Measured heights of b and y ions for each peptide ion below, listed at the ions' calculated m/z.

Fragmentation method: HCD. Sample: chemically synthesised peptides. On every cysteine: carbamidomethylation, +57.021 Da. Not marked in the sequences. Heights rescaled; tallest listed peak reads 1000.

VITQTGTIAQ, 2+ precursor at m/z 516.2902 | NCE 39
147.0764;1000 = y1
213.1598;144 = b2
218.1135;286 = y2
314.2074;30 = b3
442.2660;15 = b4
543.3137;28 = b5
701.3828;22 = b7

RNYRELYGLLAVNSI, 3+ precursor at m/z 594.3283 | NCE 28
132.1019;105 = y1
219.1339;217 = y2
271.1513;5 = b2
333.1768;56 = y3
432.2453;7 = y4
498.2565;8 = b7^2
503.2824;5 = y5
526.7672;12 = b8^2
583.3093;121 = b9^2
639.8513;330 = b10^2
675.3699;1000 = b11^2
724.9041;879 = b12^2
781.9255;810 = b13^2
825.4415;268 = b14^2

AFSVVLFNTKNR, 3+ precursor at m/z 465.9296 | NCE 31
175.1190;230 = y1
219.1128;426 = b2
289.1619;92 = y2
306.1448;94 = b3
316.6774;59 = y5^2
390.2116;441 = y6^2
405.2133;17 = b4
417.2568;103 = y3
446.7536;654 = y7^2
496.2878;796 = y8^2
518.3045;201 = y4
545.8220;175 = y9^2
589.3380;576 = y10^2
632.3475;527 = y5
662.8723;46 = y11^2
779.4158;1000 = y6
892.4999;629 = y7
991.5684;352 = y8

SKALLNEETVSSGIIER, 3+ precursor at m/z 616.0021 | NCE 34
175.1190;212 = y1
216.1343;111 = b2
287.1714;39 = b3
304.1616;64 = y2
378.7162;15 = b7^2
381.2112;15 = y7^2
417.2456;236 = y3
443.2375;17 = b8^2
493.7613;21 = b9^2
513.3395;78 = b5
530.3297;106 = y4
587.3511;415 = y5
627.3824;43 = b6
674.3832;427 = y6
756.4250;73 = b7
761.4152;1000 = y7
860.4836;209 = y8
885.4677;69 = b8
961.5313;134 = y9
986.5153;122 = b9
1085.5837;28 = b10
1090.5739;28 = y10

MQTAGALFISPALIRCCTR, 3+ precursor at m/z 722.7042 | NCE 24
175.1190;31 = y1
260.1064;352 = b2
361.1540;119 = b3
432.1911;39 = b4
489.2126;15 = b5
560.2497;35 = b6
617.3132;94 = y10^2
673.8552;168 = y11^2
747.3894;369 = y12^2
803.9315;297 = y13^2
839.4500;142 = y14^2
867.9608;504 = y15^2
903.4793;451 = y16^2
954.0031;1000 = y17^2
1018.0324;47 = y18^2

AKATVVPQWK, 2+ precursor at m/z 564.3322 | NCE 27
147.1128;65 = y1
200.1394;744 = b2
271.1765;201 = b3
333.1921;139 = y2
372.2242;86 = b4
429.2476;6 = y7^2
461.2507;23 = y3
464.7662;4 = y8^2
471.2926;125 = b5
491.2794;4 = b9^2
528.8137;288 = y9^2
558.3035;1000 = y4
570.3610;215 = b6
657.3719;342 = y5
667.4138;8 = b7
756.4403;215 = y6
795.4723;55 = b8
857.4880;416 = y7
928.5251;995 = y8
981.5516;38 = b9
1056.6200;3 = y9

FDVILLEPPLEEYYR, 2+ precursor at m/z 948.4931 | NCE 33
175.1190;21 = y1
263.1026;118 = b2
338.1823;11 = y2
362.1711;275 = b3
475.2551;162 = b4
485.2375;14 = y7^2
501.2456;32 = y3
533.7639;61 = y8^2
588.3392;92 = b5
630.2882;43 = y4
701.4232;23 = b6
759.3308;11 = y5
830.4658;10 = b7
872.4149;7 = y6
969.4677;49 = y7
1066.5204;1000 = y8
1195.5630;224 = y9
1308.6471;193 = y10
1421.7311;120 = y11
1534.8152;20 = y12

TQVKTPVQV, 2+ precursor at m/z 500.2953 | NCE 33
118.0863;167 = y1
230.1135;1000 = b2
246.1448;253 = y2
328.1923;295 = b6^2
329.1819;221 = b3
345.2133;22 = y3
377.7265;48 = b7^2
441.7558;19 = b8^2
442.2660;313 = y4
457.2769;111 = b4
543.3137;95 = y5
558.3246;352 = b5
655.3774;85 = b6
671.4086;160 = y6
754.4457;392 = b7
770.4771;325 = y7
882.5043;52 = b8

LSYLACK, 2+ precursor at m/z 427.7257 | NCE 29
147.1128;265 = y1
201.1234;299 = b2
307.1435;581 = y2
364.1867;116 = b3
378.1806;632 = y3
491.2646;571 = y4
654.3279;790 = y5
741.3600;1000 = y6

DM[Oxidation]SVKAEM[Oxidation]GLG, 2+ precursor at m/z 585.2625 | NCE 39
189.1234;486 = y2
246.1448;76 = y3
263.0696;1000 = b2
350.1017;472 = b3
389.1760;47 = b7^2
393.1802;93 = y4
449.1701;142 = b4
454.2313;91 = y9^2
462.6937;63 = b8^2
577.2650;44 = b5
648.3021;227 = b6
721.3549;217 = y7
777.3447;226 = b7
820.4233;70 = y8
907.4553;144 = y9
924.3801;48 = b8
981.4016;236 = b9